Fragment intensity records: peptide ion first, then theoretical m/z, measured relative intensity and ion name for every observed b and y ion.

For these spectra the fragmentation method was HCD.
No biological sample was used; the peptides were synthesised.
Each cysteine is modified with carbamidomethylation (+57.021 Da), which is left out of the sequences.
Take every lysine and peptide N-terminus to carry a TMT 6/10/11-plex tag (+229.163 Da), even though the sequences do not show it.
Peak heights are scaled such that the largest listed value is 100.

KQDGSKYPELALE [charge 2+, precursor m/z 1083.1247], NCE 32
261.145   3% [y2]
587.428   17% [b1]
666.416   31% [b6++]
671.361   10% [y6]
715.487   7% [b2]
747.948   69% [b7++]
796.474   5% [b8++]
830.514   65% [b3]
834.424   3% [y7]
860.995   95% [b9++]
887.535   3% [b4]
917.538   76% [b10++]
953.056   100% [b11++]
974.567   3% [b5]
1009.598   50% [b12++]
1191.682   3% [y8]
1278.714   1% [y9]
1331.825   7% [b6]
1335.736   20% [y10]
1450.763   2% [y11]
1494.888   7% [b7]
1578.821   2% [y12]

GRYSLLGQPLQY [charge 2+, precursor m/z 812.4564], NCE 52
182.081   100% [y1]
287.192   37% [b1]
443.293   52% [b2]
460.282   26% [b6++]
488.793   26% [b7++]
606.356   19% [b3]
693.388   48% [b4]
806.472   56% [b5]
919.556   44% [b6]
976.578   100% [b7]
1104.636   22% [b8]

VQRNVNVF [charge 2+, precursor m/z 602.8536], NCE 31
166.086   8% [y1]
265.155   8% [y2]
329.239   10% [b1]
364.224   10% [b4++]
413.758   9% [b5++]
457.297   9% [b2]
470.780   100% [b6++]
520.314   68% [b7++]
613.398   5% [b3]
727.441   2% [b4]
748.410   5% [y6]
826.510   5% [b5]
876.469   19% [y7]
940.553   21% [b6]
1039.621   2% [b7]

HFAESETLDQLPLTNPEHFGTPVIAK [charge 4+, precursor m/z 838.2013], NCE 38
257.652   7% [b2++]
293.171   11% [b3++]
357.692   33% [b4++]
367.229   42% [b1]
376.276   55% [y1]
378.763   7% [y5++]
401.208   33% [b5++]
447.313   92% [y2]
465.730   52% [b6++]
514.298   36% [b2]
516.253   81% [b7++]
560.397   71% [y3]
572.795   7% [b8++]
585.335   36% [b3]
599.861   16% [y9++]
630.309   60% [b9++]
659.465   12% [y4]
694.338   12% [b10++]
712.909   23% [y11++]
714.377   66% [b4]
750.880   7% [b11++]
756.518   100% [y5]
769.930   10% [y12++]
801.409   26% [b5]
820.454   12% [y13++]
857.566   15% [y6]
865.429   4% [b21+++]
876.996   3% [y14++]
914.587   55% [y7]
925.522   69% [y15++]
930.452   48% [b6]
982.064   3% [y16++]
1031.500   29% [b7]
1061.656   34% [y8]
1076.542   8% [b17++]
1144.584   8% [b8]
1198.715   18% [y9]
1259.611   36% [b9]
1387.669   12% [b10]
1424.810   14% [y11]
1500.753   5% [b11]

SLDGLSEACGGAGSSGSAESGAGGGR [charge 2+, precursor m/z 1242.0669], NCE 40
175.119   18% [y1]
289.162   4% [y3]
317.202   42% [b1]
346.183   8% [y4]
417.220   7% [y5]
430.286   16% [b2]
474.242   12% [y6]
545.313   100% [b3]
561.274   30% [y7]
602.335   34% [b4]
690.317   4% [y8]
715.419   22% [b5]
761.354   7% [y9]
802.451   21% [b6]
848.386   5% [y10]
905.407   11% [y11]
931.493   29% [b7]
992.439   7% [y12]
1002.531   18% [b8]
1079.471   7% [y13]
1136.493   13% [y14]
1162.561   7% [b9]
1207.530   7% [y15]
1219.583   7% [b10]
1264.551   8% [y16]
1276.604   7% [b11]
1321.573   18% [y17]
1481.603   15% [y18]
1552.641   13% [y19]
1681.683   5% [y20]
1768.715   13% [y21]
1938.821   14% [y23]

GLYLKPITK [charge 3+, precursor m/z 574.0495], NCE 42
287.192   26% [b1]
376.276   28% [y1]
400.276   30% [b2]
477.323   33% [y2]
517.344   44% [b5++]
522.863   11% [y5++]
563.339   37% [b3]
565.871   3% [b6++]
579.405   5% [y6++]
590.407   10% [y3]
622.413   11% [b7++]
660.936   8% [y7++]
672.936   4% [b8++]
676.423   27% [b4]
687.460   100% [y4]
717.478   4% [y8++]
1033.681   3% [b5]
1044.718   4% [y5]

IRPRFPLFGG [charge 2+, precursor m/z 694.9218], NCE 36
133.061   17% [y2]
280.129   76% [y3]
343.254   54% [b1]
450.292   19% [b5++]
498.819   19% [b6++]
499.355   59% [b2]
523.798   11% [y9++]
555.361   52% [b7++]
628.895   44% [b8++]
637.334   30% [y6]
657.406   22% [b9++]
752.509   17% [b4]
890.488   100% [y8]

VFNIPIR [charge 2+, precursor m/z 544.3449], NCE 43
175.119   55% [y1]
288.203   2% [y2]
329.239   27% [b1]
385.256   21% [y3]
476.307   24% [b2]
498.340   7% [y4]
590.350   100% [b3]
612.383   6% [y5]
703.434   36% [b4]
759.451   19% [y6]
800.487   2% [b5]

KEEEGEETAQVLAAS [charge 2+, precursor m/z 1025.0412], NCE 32
177.087   1% [y2]
587.428   2% [b1]
645.335   8% [b7++]
695.859   15% [b8++]
716.471   1% [b2]
731.377   27% [b9++]
795.407   100% [b10++]
844.941   50% [b11++]
901.483   17% [b12++]
937.001   8% [b13++]
972.520   2% [b14++]
974.556   1% [b4]
1160.620   2% [b6]
1289.662   2% [b7]
1461.747   2% [b9]
1589.806   1% [b10]

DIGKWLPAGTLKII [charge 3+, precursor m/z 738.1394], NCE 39
345.197   35% [b1]
436.784   44% [b4++]
458.281   10% [b2]
521.347   5% [y8++]
529.824   97% [b5++]
586.366   100% [b6++]
602.444   20% [y3]
670.411   13% [b8++]
698.921   9% [b9++]
715.528   8% [y4]
749.445   12% [b10++]
805.987   7% [b11++]
872.561   13% [b4]
873.597   21% [y6]
934.611   8% [y13++]
944.634   8% [y7]
1041.687   72% [y8]
1058.640   12% [b5]
1154.771   7% [y9]
1171.724   11% [b6]